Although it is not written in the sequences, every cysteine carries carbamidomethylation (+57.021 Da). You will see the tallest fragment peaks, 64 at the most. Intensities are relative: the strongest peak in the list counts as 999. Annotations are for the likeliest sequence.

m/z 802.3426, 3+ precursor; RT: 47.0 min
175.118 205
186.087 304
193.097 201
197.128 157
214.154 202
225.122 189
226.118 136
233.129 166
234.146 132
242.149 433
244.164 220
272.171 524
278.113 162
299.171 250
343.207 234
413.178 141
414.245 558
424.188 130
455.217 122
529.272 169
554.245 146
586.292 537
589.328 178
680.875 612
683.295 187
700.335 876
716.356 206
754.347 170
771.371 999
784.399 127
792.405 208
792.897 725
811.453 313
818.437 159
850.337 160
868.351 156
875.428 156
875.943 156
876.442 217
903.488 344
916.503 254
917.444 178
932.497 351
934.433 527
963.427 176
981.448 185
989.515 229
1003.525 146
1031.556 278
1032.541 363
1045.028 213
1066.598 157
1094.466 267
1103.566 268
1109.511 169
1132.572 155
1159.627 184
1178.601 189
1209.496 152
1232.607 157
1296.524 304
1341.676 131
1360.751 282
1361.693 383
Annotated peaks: 175.118 [y(1)] | 186.087 [GGA internal] | 193.097 [a(2)] | 272.171 [y(2)] | 278.113 [b(3)] | 299.171 [GGAL internal] | 343.207 [y(3)] | 414.245 [y(4)] | 529.272 [y(5)] | 586.292 [y(6)] | 700.335 [y(7)] | 754.347 [y(8)-NH3] | 771.371 [y(8)] | 868.351 [b(10)] | 934.433 [y(9)] | 963.427 [b(11)-H2O] | 981.448 [b(11)] | 1094.466 [y(10)] | 1209.496 [y(11)] | 1296.524 [y(12)]
Best match: GYGYGQGGGALQSDCYANGDAAPR - 99%
Chemical formula: C100H145N31O37S; Theoretical neutral mass: 2404.0138 Da; Mass error: -3.3 ppm; Cleavages seen: 15 of 23; Stretches of unproven order: G1-G3, Y4-A10
Probably mixed in: QLEEAESQVNQLSK/2 at m/z 801.91, with 234.146 [y(2)] | 242.149 [b(2)] | 589.328 [y(5)] | 903.488 [y(8)] | 1103.566 [y(10)] | 1232.607 [y(11)]

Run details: Sample source (organism): Nasonia vitripennis. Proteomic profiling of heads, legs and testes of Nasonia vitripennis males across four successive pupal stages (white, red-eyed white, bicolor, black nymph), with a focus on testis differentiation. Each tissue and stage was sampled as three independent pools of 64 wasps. For digestion, trypsin was used. Mass spectrometer used: Q Exactive HF.